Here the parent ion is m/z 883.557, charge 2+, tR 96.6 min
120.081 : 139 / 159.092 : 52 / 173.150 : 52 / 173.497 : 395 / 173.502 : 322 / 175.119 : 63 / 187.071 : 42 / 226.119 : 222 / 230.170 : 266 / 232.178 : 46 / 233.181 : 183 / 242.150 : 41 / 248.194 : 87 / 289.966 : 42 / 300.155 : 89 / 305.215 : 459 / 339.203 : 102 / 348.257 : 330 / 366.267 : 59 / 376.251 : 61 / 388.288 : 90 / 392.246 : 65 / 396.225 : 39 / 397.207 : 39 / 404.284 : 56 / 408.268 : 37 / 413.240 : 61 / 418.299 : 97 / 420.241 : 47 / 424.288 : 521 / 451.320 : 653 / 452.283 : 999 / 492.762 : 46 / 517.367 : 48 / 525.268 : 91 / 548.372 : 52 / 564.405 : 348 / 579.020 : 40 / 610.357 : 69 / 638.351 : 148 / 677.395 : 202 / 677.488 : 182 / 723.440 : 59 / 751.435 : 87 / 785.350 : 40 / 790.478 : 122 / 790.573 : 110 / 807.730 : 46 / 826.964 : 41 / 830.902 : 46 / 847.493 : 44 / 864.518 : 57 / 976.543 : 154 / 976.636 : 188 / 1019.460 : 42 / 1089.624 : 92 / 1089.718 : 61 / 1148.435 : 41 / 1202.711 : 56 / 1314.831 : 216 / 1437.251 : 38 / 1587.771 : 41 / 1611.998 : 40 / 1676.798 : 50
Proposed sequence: (+304.21)-FPQIGELILK(+304.21)
Est. probability: 99%
Other contenders: none in contention
Mods: a TMTpro tag on the N-terminus and a TMTpro tag on K10 | Elemental formula: C72[13C]14H142N14[15N]4O20 | Calculated monoisotopic mass: 1765.0999 Da | Intensity explained: 62% | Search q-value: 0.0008 | Observed mass: 1765.099 Da | Residues whose order the peaks leave open: P2-Q3
Peak labels:
120.081 : 139 (imm(F)) / 159.092 : 52 (unknown) / 173.150 : 52 (unknown) / 173.497 : 395 (unknown) / 173.502 : 322 (unknown) / 175.119 : 63 (unknown) / 187.071 : 42 (int GE) / 226.119 : 222 (int PQ) / 230.170 : 266 (unknown) / 232.178 : 46 (unknown) / 233.181 : 183 (unknown) / 242.150 : 41 (int QI) / 248.194 : 87 (unknown) / 289.966 : 42 (unknown) / 300.155 : 89 (int IGE) / 305.215 : 459 (intact tag) / 339.203 : 102 (int PQI) / 348.257 : 330 (unknown) / 366.267 : 59 (unknown) / 376.251 : 61 (unknown) / 388.288 : 90 (unknown) / 392.246 : 65 (unknown) / 396.225 : 39 (int PQIG) / 397.207 : 39 (unknown) / 404.284 : 56 (unknown) / 408.268 : 37 (unknown) / 413.240 : 61 (int IGEL) / 418.299 : 97 (unknown) / 420.241 : 47 (unknown) / 424.288 : 521 (a1) / 451.320 : 653 (y1) / 452.283 : 999 (b1) / 492.762 : 46 (unknown) / 517.367 : 48 (unknown) / 525.268 : 91 (int PQIGE) / 548.372 : 52 (unknown) / 564.405 : 348 (y2) / 579.020 : 40 (unknown) / 610.357 : 69 (unknown) / 638.351 : 148 (int PQIGEL) / 677.395 : 202 (b3) / 677.488 : 182 (y3) / 723.440 : 59 (unknown) / 751.435 : 87 (unknown) / 785.350 : 40 (unknown) / 790.478 : 122 (b4) / 790.573 : 110 (y4) / 807.730 : 46 (unknown) / 826.964 : 41 (unknown) / 830.902 : 46 (unknown) / 847.493 : 44 (b5) / 864.518 : 57 (unknown) / 976.543 : 154 (b6) / 976.636 : 188 (y6) / 1019.460 : 42 (unknown) / 1089.624 : 92 (b7) / 1089.718 : 61 (y7) / 1148.435 : 41 (unknown) / 1202.711 : 56 (b8) / 1314.831 : 216 (y9) / 1437.251 : 38 (unknown) / 1587.771 : 41 (unknown) / 1611.998 : 40 (unknown) / 1676.798 : 50 (unknown)

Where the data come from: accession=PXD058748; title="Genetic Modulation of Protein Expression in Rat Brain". The sample was sourced from Rattus norvegicus. Sample conditions: material: whole brain. The proteins were cleaved with trypsin. Instrument: Orbitrap Fusion (fragmentation by HCD).